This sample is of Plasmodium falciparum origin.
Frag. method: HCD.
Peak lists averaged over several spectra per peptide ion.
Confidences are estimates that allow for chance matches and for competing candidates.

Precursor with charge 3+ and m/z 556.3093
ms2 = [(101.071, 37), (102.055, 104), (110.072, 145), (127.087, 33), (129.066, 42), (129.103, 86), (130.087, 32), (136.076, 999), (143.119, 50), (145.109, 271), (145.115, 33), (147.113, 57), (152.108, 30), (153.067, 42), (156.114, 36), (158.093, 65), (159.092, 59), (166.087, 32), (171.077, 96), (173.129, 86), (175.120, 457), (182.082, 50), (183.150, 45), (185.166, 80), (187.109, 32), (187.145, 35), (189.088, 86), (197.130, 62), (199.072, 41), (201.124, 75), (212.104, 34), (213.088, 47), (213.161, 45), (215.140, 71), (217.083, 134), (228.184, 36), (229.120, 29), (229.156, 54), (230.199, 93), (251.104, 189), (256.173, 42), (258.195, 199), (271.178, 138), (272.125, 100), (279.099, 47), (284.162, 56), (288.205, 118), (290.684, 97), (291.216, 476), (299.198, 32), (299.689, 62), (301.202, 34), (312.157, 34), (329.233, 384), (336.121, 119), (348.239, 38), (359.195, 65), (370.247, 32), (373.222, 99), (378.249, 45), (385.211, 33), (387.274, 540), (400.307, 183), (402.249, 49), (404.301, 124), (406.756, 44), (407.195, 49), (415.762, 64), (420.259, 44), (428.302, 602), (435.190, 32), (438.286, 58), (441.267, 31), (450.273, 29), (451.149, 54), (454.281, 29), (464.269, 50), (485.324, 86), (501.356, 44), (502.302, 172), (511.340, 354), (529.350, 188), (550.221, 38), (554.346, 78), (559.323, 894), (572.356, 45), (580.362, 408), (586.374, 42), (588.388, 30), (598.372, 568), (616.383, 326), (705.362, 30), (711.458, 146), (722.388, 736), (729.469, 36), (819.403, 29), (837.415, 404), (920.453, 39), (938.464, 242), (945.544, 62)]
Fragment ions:
175.120  y(1)
288.205  y(2)
387.274  y(3)
502.302  y(4)
559.323  y(5)
722.388  y(6)
837.415  y(7)
938.464  y(8)
258.195  b(1)
329.233  b(2)
428.302  b(3)
529.350  b(4)
616.383  b(5)
729.469  b(6)
945.544  b(8)
158.093  y(1)-NH3
271.178  y(2)-NH3
370.247  y(3)-NH3
819.403  y(7)-H2O
920.453  y(8)-H2O
511.340  b(4)-H2O
598.372  b(5)-H2O
711.458  b(6)-H2O
230.199  a(1)
400.307  a(3)
501.356  a(4)
588.388  a(5)
171.077  internal TS-H2O
173.129  internal VT-CO
185.166  internal VI-CO
187.145  internal LT-CO
189.088  internal TS
197.130  internal LT-H2O
199.072  internal TD-H2O
201.124  internal VT
213.161  internal VI
215.140  internal LT
217.083  internal TD
251.104  internal DY-CO
272.125  internal GDV
279.099  internal DY
336.121  internal DYG
359.195  internal AVTS
385.211  internal GDVI
435.190  internal YGDV
451.149  internal DYGD
136.076  immonium Y
145.109  tag ion
Top hit: (+144.10)-IAVTSLTDYGDVIR
Probability: 99%
Not ruled out: none found
Modified residues: an iTRAQ 4-plex tag on the N-terminus | Elemental formula: C71[13C]3H123N18[15N]O24 | Calculated mass: 1665.9059 Da | Explained intensity: 74% | From protein: Endoplasmic reticulum-resident calcium binding protein (ERC, Q8IIR7) | Location: 276-289 | Species: Plasmodium falciparum | Order taken from the database: none